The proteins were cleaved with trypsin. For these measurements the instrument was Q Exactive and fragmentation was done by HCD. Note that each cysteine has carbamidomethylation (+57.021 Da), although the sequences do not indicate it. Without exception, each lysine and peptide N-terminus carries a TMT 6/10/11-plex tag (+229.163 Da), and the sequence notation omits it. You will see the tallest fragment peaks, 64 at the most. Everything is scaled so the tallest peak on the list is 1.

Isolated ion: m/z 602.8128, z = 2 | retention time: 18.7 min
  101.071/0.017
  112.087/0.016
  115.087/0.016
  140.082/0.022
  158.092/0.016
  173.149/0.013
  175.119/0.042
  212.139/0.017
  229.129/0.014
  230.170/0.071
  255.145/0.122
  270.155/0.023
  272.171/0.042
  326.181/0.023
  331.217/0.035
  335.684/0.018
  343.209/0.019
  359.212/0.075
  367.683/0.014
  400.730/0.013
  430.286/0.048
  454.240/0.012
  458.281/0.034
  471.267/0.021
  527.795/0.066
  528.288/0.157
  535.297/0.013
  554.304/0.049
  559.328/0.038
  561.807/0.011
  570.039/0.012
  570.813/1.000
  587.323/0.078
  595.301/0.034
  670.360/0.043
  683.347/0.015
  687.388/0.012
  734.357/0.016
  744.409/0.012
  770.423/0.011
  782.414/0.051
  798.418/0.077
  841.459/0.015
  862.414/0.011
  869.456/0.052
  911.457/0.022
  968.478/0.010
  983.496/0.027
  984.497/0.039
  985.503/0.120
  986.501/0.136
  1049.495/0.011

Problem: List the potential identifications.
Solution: EVEM(ox)QAPR [high]

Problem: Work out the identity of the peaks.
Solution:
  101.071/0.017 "immonium Q"
  112.087/0.016 "immonium R-NH3"
  115.087/0.016 "?"
  140.082/0.022 "?"
  158.092/0.016 "y1-NH3"
  173.149/0.013 "?"
  175.119/0.042 "y1"
  212.139/0.017 "?"
  229.129/0.014 "?"
  230.170/0.071 "cleaved tag"
  255.145/0.122 "y2-NH3"
  270.155/0.023 "?"
  272.171/0.042 "y2"
  326.181/0.023 "y3-NH3"
  331.217/0.035 "a1"
  335.684/0.018 "?"
  343.209/0.019 "y3"
  359.212/0.075 "b1"
  367.683/0.014 "?"
  400.730/0.013 "?"
  430.286/0.048 "a2"
  454.240/0.012 "y4-NH3"
  458.281/0.034 "b2"
  471.267/0.021 "y4"
  527.795/0.066 "?"
  528.288/0.157 "?"
  535.297/0.013 "?"
  554.304/0.049 "y5-CH4SO"
  559.328/0.038 "a3"
  561.807/0.011 "?"
  570.039/0.012 "?"
  570.813/1.000 "prec-CH4SO 2+"
  587.323/0.078 "b3"
  595.301/0.034 "?"
  670.360/0.043 "b4-CH4SO"
  683.347/0.015 "y6-CH4SO"
  687.388/0.012 "?"
  734.357/0.016 "b4"
  744.409/0.012 "?"
  770.423/0.011 "?"
  782.414/0.051 "y7-CH4SO"
  798.418/0.077 "b5-CH4SO"
  841.459/0.015 "?"
  862.414/0.011 "b5"
  869.456/0.052 "b6-CH4SO"
  911.457/0.022 "?"
  968.478/0.010 "?"
  983.496/0.027 "?"
  984.497/0.039 "?"
  985.503/0.120 "?"
  986.501/0.136 "?"
  1049.495/0.011 "?"